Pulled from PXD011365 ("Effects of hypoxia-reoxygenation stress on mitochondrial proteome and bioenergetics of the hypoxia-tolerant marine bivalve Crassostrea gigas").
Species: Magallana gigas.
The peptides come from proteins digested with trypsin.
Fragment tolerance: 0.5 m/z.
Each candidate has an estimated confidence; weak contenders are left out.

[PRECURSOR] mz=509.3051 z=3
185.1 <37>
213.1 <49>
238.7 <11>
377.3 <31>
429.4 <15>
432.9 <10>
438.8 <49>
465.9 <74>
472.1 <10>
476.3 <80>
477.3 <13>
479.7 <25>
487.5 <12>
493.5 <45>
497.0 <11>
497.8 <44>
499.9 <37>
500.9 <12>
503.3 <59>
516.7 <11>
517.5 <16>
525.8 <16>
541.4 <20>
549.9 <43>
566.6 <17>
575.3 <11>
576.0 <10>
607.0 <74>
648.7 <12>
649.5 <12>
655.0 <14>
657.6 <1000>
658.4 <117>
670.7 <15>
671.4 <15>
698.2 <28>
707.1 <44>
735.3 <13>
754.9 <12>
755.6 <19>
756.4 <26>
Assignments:
377.3,y3 +TTR
476.3,y4 +V
493.5,y10^2
549.9,y11^2 +L
607.0,y12^2 +N
657.6,y13^2 +T
707.1,y14^2 +V
213.1,b2 +IV
185.1,a2
477.3,y4 13C
Best candidate: IVTNLKPGAGVVTTR
Certainty: 99%
Formula: C67H120N20O20
Matched intensity: 65%
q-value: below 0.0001
Measured neutral mass: 1524.893 Da
Order not shown by the fragments: K6-V11, T13-R15